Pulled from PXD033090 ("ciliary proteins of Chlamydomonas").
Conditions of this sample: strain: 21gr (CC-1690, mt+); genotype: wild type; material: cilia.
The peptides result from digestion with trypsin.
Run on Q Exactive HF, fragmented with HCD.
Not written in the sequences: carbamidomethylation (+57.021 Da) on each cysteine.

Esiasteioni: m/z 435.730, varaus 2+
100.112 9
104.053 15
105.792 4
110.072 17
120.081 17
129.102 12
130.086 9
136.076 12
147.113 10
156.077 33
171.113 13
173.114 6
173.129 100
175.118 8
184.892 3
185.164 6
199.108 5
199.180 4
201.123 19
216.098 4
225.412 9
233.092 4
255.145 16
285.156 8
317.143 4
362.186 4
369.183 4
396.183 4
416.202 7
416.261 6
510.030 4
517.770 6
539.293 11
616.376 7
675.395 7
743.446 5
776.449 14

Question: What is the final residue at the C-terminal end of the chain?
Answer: H (histidine).

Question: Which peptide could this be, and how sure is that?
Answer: SLMGLNVH [confident]

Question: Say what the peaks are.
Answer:
| m/z | ion |
|---|---|
| 156.077 | y1+ +H |
| 255.145 | y2+ +V |
| 539.293 | y5+ +GLN |
| 201.123 | b2+ +SL |
| 173.129 | a2+ |
| 171.113 | internal GL |
| 285.156 | internal GLN |
| 104.053 | imm M |
| 110.072 | imm H |